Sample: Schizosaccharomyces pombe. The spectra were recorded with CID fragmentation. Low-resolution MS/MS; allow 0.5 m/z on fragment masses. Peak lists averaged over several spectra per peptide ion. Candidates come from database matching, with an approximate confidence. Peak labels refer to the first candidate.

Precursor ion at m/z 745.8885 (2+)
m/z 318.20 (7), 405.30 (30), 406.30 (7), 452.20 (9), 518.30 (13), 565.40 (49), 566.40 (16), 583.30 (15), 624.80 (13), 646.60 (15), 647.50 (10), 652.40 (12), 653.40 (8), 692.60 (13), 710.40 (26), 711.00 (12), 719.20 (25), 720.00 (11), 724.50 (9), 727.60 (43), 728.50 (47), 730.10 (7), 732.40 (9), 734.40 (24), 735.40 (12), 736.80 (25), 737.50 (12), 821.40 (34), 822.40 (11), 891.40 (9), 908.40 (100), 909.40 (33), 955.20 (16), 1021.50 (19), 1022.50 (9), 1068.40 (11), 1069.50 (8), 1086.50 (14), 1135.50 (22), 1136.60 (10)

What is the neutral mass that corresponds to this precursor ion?
The m/z less the proton mass (1.00728), all multiplied by 2, is 1489.762 Da.

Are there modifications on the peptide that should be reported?
None to report.

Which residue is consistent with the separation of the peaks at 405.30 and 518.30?
The peaks are 113.00 apart, matching leucine or isoleucine (L/I) with residue mass 113.08.

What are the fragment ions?
318.20 = y3; 405.30 = y4; 406.30 = y4 iso1; 452.20 = b4-H2O; 518.30 = y5; 565.40 = b5-H2O; 583.30 = b5; 624.80 = y12++; 652.40 = b6-H2O; 734.40 = y7; 735.40 = y7 iso1; 736.80 = precursor-H2O++; 821.40 = y8; 822.40 = y8 iso1; 891.40 = y9-NH3; 908.40 = y9; 909.40 = y9 iso1; 1021.50 = y10; 1022.50 = y10 iso1; 1086.50 = b10; 1135.50 = y11; 1136.60 = y11 iso1

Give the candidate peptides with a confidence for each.
ELLNLSSSEISNGK - firm, 99%

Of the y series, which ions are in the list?
y3, y4, y5, y7, y8, y9, y10, y11 and y12.

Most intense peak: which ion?
The signal at m/z 908.40 corresponds to y9, namely the last 9 residues (SSSEISNGK), charge 1+.

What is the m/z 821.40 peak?
m/z 821.40 is identified as y8, representing the last 8 residues (SSEISNGK), charge 1+.